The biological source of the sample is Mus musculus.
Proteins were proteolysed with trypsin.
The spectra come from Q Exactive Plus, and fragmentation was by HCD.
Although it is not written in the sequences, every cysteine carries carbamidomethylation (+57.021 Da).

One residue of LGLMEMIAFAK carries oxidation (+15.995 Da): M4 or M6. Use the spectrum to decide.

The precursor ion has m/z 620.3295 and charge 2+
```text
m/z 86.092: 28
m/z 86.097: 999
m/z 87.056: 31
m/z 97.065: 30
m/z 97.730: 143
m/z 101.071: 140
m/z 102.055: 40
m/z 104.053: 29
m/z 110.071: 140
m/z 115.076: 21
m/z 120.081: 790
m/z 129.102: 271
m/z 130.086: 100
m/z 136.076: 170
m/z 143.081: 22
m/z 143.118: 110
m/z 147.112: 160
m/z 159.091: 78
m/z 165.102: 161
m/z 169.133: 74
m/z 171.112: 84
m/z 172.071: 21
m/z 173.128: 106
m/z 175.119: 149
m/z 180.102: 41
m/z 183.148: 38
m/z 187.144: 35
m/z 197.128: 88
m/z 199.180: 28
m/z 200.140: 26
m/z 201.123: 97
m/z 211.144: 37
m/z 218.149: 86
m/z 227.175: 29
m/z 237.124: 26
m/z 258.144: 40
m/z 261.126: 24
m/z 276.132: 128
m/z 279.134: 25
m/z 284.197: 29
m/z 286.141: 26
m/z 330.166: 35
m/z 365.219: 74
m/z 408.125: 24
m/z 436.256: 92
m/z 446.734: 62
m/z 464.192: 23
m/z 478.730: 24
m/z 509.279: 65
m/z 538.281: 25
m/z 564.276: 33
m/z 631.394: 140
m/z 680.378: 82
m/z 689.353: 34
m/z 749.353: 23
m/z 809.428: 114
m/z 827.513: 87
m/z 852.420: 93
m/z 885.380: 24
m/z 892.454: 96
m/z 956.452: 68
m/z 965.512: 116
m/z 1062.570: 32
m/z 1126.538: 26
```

Localized to M4: LGLM(+15.99)EMIAFAK. When tested against y6 at 680.378 and y7 at 809.428, the placement at M4 holds and the placement at M6 does not.

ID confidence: 0.99
Assignments: {"immonium L/I": 86.10, "immonium E": 102.06, "immonium M": 104.05, "immonium F": 120.08, "y1-18": 129.10, "y1-17": 130.09, "a2": 143.12, "y1": 147.11, "b2": 171.11, "y2-18": 200.14, "y2-17": 201.12, "y2": 218.15, "int(LM(+15.99))": 261.13, "b3": 284.20, "y3": 365.22, "int(M(+15.99)EM)": 408.13, "y4": 436.26, "y8-64(2+)": 446.73, "y8(2+)": 478.73, "y6": 680.38, "y7": 809.43, "y8-64": 892.45, "y8": 956.45, "y10-64": 1062.57}